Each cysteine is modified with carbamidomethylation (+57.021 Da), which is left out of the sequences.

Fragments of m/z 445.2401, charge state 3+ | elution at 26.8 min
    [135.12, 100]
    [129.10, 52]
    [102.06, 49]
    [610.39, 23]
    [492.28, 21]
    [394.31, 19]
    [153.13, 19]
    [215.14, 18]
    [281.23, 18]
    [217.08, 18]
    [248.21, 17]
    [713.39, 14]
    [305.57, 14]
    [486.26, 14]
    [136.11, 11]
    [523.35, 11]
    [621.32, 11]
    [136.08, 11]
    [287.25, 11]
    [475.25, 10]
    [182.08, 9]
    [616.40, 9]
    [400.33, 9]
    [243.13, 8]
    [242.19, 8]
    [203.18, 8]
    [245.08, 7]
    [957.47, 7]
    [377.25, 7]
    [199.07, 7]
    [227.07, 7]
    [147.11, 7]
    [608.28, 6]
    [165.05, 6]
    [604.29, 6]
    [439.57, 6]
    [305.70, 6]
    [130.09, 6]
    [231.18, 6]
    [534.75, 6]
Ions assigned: {"immonium E": 102.06, "y1-H2O+": 135.12, "y1-NH3+": 136.11, "y1+": 153.13, "b2-NH3+": 231.18, "b2+": 248.21, "p-NH3+++": 439.57, "b4-NH3+": 475.25, "b4+": 492.28, "b10++": 534.75, "b5-NH3+": 604.29, "b5+": 621.32, "y7+": 713.39}
Best match: LK[Label:13C(6)]DEEM[Oxidation]SAAAIK[Label:13C(6)]
P(correct): 85%
Mods: a heavy SILAC label on K2, oxidation on M6 and a heavy SILAC label on K12
Chemical formula: C43[13C]12H96N14O21S
Theoretical neutral mass: 1332.6998 Da
Bonds covered: 5 of 11
Protein match: Rho-associated protein kinase 2 (Rock2, P70336)
Location: 1006-1017
Measured neutral mass: 1332.698 Da

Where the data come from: Sample source (organism): Mus musculus. Conditions of this sample: treatment: pulsed SILAC heavy lysine diet. Digest: trypsin. Fragmentation method: HCD.